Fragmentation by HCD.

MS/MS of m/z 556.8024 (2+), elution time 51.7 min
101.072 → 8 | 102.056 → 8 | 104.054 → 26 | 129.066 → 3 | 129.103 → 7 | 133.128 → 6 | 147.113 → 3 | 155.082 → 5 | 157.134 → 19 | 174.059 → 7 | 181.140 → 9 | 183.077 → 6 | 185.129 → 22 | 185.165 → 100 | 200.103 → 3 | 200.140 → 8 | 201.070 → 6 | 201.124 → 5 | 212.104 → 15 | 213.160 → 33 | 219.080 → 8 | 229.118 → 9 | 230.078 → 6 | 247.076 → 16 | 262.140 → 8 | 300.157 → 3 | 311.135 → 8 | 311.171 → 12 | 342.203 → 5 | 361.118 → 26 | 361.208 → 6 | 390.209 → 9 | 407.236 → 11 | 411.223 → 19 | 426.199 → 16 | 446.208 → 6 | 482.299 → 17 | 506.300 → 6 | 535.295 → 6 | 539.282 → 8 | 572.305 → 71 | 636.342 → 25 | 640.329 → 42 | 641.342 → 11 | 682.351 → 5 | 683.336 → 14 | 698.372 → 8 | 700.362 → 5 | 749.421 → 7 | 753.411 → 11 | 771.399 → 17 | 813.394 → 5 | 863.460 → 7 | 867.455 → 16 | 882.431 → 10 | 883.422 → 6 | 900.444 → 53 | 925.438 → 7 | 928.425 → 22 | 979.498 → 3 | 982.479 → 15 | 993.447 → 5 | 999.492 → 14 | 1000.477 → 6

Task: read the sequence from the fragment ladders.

The precursor ion (m/z 556.8024, charge 2+) has a neutral mass of 1111.590 Da.

The y series is read from the C-terminus and starts from water plus a proton (19.018):
y1 147.113: +128.095 = K
y2 262.140: +115.027 = D
y3 361.208: +99.068 = V
y5 572.305: +211.097 = a gap (could be N + P, in either order)
y6 700.362: +128.057 = Q
y7 771.399: +71.037 = A
y8 900.444: +129.045 = E
What remains between the final y ion and the whole peptide (MH+)? 212.15 = a gap (could be L/I + V, in either order)

b series | from N-terminus | start H+ (1.007):
b2 213.160: +212.153 = a gap (could be L/I + V, in either order)
b3 342.203: +129.043 = E

Reading, N- to C-terminus: [212.153]EAQ[211.097]VDK (unresolved stretches are given as masses).

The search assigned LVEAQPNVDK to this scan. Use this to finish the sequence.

Gap 212.153 -> LV (212.152)
Gap 211.097 -> PN (211.096)
The peptide's calculated mass is 1111.587 Da.

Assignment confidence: near certain
Ion assignments: 101.072 (imm. Q) | 102.056 (imm. E) | 129.103 (y1-H2O) | 147.113 (y1) | 185.165 (a2) | 200.103 (int. AQ) | 201.124 (int. VE-CO) | 212.104 (int. PN) | 213.160 (b2) | 229.118 (int. VE) | 262.140 (y2) | 300.157 (int. VEA) | 311.171 (int. PNV) | 342.203 (b3) | 361.208 (y3) | 426.199 (int. EAQP) | 572.305 (y5) | 682.351 (y6-H2O) | 683.336 (y6-NH3) | 700.362 (y6) | 771.399 (y7) | 882.431 (y8-H2O) | 883.422 (y8-NH3) | 900.444 (y8) | 982.479 (y9-NH3)